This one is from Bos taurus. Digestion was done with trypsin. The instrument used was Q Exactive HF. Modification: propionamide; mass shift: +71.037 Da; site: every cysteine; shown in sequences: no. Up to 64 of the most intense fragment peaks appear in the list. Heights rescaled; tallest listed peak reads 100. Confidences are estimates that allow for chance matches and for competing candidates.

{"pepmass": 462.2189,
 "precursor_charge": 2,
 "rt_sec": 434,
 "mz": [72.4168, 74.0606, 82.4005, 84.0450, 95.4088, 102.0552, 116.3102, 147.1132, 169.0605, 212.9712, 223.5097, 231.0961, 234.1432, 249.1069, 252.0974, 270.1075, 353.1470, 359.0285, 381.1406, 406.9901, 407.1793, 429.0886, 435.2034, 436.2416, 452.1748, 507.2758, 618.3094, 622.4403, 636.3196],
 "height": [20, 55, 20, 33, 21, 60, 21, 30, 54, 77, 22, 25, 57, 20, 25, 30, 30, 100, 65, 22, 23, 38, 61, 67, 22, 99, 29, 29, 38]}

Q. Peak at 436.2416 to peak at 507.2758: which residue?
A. The step is 71.0342; alanine (A) has residue mass 71.0371 and matches it.

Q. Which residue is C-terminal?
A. Lysine, symbol K.

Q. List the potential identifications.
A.
- EGTEATTSK [0.99]

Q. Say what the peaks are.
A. 74.0606 is imm. T, 84.0450 is imm. E-H2O, 102.0552 is a1, 147.1132 is y1, 169.0605 is b2-H2O, 234.1432 is y2, 270.1075 is b3-H2O, 436.2416 is y4, 507.2758 is y5, 618.3094 is y6-H2O, 636.3196 is y6

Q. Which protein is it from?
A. Histocompatibility minor 13 (HM13, A0AAA9RYE6), residues 517 to 525.

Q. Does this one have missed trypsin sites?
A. None were missed.

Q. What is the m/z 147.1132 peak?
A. The peak at m/z 147.1132 is assigned to y1, which represents the last residue (K), charge 1+.

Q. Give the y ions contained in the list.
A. y1, y2, y4, y5 and y6.